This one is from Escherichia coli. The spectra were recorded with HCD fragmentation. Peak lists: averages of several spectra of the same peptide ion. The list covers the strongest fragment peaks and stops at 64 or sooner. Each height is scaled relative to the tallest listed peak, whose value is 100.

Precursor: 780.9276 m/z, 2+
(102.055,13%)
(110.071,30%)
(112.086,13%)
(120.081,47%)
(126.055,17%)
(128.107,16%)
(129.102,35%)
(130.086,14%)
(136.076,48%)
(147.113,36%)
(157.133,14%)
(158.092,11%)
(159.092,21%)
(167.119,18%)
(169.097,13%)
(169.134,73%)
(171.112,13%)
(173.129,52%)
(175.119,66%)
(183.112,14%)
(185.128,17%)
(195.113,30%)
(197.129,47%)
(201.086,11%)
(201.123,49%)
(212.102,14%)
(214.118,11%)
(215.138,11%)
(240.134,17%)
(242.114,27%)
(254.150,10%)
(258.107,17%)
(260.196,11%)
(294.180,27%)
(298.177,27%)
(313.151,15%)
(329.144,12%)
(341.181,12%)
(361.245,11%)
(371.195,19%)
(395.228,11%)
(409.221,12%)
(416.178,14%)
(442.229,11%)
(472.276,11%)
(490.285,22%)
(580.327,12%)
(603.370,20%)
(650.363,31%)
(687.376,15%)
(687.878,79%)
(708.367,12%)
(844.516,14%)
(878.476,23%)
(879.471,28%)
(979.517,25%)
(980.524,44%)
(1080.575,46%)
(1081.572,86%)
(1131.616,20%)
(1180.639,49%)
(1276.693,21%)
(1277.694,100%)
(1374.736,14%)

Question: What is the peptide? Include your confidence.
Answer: VTGTASAEQLIETIK
Assignment confidence: 99%
Other possibilities: n/a

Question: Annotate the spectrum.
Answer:
ion	m/z
imm(E)	102.055
y1-H2O	129.102
y1-NH3	130.086
y1	147.113
a2	173.129
b2-H2O	183.112
b2	201.123
b3-H2O	240.134
y2	260.196
b4-H2O	341.181
y3	361.245
y4-H2O	472.276
y4	490.285
y5	603.370
y7	844.516
y10	1131.616

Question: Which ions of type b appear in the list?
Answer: b2.

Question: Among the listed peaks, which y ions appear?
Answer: y1, y2, y3, y4, y5, y7 and y10.

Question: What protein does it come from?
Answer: Copper-exporting P-type ATPase (copA, Q59385), residues 43 to 57.

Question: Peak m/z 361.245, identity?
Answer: m/z 361.245 is due to y3, that is, the last 3 residues (TIK), charge 1+.